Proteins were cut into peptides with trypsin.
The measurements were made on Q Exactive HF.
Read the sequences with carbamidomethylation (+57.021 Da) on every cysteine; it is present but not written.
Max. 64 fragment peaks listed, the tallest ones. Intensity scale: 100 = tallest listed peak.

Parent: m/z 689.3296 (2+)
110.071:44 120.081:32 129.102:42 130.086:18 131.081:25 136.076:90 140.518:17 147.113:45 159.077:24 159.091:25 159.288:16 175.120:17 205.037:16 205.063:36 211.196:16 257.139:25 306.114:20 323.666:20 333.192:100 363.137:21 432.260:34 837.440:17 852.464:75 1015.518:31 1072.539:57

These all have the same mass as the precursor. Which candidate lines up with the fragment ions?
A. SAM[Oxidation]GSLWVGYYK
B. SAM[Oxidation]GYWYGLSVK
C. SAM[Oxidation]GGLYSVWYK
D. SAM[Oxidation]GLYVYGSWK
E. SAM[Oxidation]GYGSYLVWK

E, which is SAM[Oxidation]GYGSYLVWK. Counting the matched b and y ions gives 6 for A, 7 for B, 6 for C, 7 for D and 9 for E.

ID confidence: very high
Assigned peaks: y1-H2O at 129.102; y1-NH3 at 130.086; a2 at 131.081; Y immonium at 136.076; y1 at 147.113; b2 at 159.077; W immonium at 159.091; internal-M[Oxidation]G at 205.063; b3 at 306.114; y2 at 333.192; b4 at 363.137; y3 at 432.260; y7 at 852.464; y8 at 1015.518; y9 at 1072.539